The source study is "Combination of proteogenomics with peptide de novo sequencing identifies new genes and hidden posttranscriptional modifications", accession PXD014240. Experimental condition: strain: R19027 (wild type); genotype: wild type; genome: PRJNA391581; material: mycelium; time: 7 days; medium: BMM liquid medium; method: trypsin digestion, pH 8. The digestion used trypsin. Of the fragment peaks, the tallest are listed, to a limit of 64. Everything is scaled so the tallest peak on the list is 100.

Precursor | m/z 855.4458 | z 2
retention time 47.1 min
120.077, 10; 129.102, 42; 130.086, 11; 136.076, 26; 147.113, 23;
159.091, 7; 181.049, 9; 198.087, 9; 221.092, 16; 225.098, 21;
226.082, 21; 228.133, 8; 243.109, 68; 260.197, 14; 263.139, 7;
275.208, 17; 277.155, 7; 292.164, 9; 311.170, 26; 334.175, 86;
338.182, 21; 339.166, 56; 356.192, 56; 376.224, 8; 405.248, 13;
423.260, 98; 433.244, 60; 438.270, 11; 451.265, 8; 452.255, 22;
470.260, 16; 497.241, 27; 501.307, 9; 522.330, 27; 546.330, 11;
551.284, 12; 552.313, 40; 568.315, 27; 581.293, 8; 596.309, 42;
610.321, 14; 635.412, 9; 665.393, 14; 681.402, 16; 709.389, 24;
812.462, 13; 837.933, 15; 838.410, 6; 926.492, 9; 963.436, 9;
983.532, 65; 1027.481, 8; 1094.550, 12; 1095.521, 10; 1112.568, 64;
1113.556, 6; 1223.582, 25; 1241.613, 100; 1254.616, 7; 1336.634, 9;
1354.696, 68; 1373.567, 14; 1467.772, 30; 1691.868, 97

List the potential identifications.
QNLLEEGNFINYKK, probability 0.99

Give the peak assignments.
147.11 (y(1)), 275.21 (y(2)), 438.27 (y(3)), 552.31 (y(4)), 665.39 (y(5)), 812.46 (y(6)), 983.53 (y(8)), 1112.57 (y(9)), 1241.61 (y(10)), 1354.70 (y(11)), 1467.77 (y(12)), 243.11 (b(2)), 356.19 (b(3)), 129.10 (y(1)-H2O), 130.09 (y(1)-NH3), 1094.55 (y(9)-H2O), 225.10 (b(2)-H2O), 226.08 (b(2)-NH3), 338.18 (b(3)-H2O), 339.17 (b(3)-NH3), 451.27 (b(4)-H2O), 452.26 (b(4)-NH3), 581.29 (b(5)-NH3), 1027.48 (b(9)-H2O), 1254.62 (b(11)-H2O), 228.13 (int(NL)), 292.16 (int(YK)), 470.26 (int(NLLE)), 136.08 (immonium Y)

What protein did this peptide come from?
Aconitate hydratase, mitochondrial (SMACR_03518, A0A8S9A201), residues 38 to 51.

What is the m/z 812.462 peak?
m/z 812.462 is labelled y(6), which refers to the last 6 residues (FINYKK), charge 1+.